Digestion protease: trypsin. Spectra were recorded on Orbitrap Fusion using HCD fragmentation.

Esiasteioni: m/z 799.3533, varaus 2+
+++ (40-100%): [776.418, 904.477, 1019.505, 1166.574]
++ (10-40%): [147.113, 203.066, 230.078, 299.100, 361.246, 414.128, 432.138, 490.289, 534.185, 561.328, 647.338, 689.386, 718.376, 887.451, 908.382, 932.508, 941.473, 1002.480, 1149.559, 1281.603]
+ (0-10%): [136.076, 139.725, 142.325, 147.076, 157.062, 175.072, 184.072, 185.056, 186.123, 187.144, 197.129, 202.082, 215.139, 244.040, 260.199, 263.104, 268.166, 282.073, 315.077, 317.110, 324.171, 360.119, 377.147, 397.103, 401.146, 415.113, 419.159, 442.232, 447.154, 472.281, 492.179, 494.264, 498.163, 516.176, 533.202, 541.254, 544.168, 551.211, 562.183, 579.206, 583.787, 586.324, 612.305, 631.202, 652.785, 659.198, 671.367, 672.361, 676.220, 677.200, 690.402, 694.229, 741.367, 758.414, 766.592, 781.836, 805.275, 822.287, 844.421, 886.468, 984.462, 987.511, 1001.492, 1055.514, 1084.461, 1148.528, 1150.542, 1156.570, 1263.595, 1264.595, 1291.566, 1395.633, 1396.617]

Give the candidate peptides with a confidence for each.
{"DSNDFDQSQAETLK": "99%"}

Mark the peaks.
y1 (147.113), y2 (260.199), y3 (361.246), y4 (490.289), y5 (561.328), y6 (689.386), y7 (776.418), y8 (904.477), y9 (1019.505), y10 (1166.574), y10²⁺ (583.787), y11 (1281.603), y12 (1395.633), b2 (203.066), b3 (317.110), b4 (432.138), b5 (579.206), b6 (694.229), b7 (822.287), y4-H2O (472.281), y6-H2O (671.367), y6-NH3 (672.361), y7-H2O (758.414), y8-H2O (886.468), y8-NH3 (887.451), y9-H2O (1001.492), y9-NH3 (1002.480), y10-NH3 (1149.559), y11-H2O (1263.595), b2-H2O (185.056), b3-H2O (299.100), b4-H2O (414.128), b4-NH3 (415.113), b5-NH3 (562.183), b6-H2O (676.220), b6-NH3 (677.200), b7-NH3 (805.275), a2 (175.072), a5 (551.211), int SN-H2O (184.072), int TL-CO (187.144), int TL-H2O (197.129), int SN (202.082), int TL (215.139), int ND (230.078), int DF (263.104), int NDF (377.147), y11-H2O 13C (1264.595)

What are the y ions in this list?
y1, y2, y3, y4, y5, y6, y7, y8, y9, y10, y11 and y12.

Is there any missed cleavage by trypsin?
Count: 0.

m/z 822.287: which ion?
The signal at m/z 822.287 is annotated b7: the first 7 residues (DSNDFDQ), charge 1+.